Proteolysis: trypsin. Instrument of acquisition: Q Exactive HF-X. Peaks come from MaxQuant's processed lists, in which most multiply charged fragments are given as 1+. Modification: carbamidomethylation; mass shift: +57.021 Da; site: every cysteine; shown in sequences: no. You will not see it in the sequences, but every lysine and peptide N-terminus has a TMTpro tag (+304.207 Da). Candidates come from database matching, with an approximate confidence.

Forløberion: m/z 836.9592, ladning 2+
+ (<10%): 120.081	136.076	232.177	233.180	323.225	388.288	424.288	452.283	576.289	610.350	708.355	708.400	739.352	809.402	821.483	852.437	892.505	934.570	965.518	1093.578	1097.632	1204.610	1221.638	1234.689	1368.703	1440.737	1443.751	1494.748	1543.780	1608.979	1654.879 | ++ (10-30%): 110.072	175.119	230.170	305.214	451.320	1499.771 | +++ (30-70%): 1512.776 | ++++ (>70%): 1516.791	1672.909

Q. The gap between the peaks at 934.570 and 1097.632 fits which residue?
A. The match is tyrosine (Y): gap 163.062, residue mass 163.063.

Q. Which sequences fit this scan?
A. FQQLLYHTYR, probability 0.99

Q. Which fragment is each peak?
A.
m/z 110.072: imm(H)
m/z 120.081: imm(F)
m/z 136.076: imm(Y)
m/z 175.119: y1
m/z 305.214: tag ion
m/z 424.288: a1
m/z 452.283: b1
m/z 576.289: y4
m/z 708.400: b3
m/z 739.352: y5
m/z 821.483: b4
m/z 852.437: y6
m/z 934.570: b5
m/z 965.518: y7
m/z 1093.578: y8
m/z 1097.632: b6
m/z 1204.610: y9-NH3
m/z 1221.638: y9
m/z 1234.689: b7
m/z 1672.909: precursor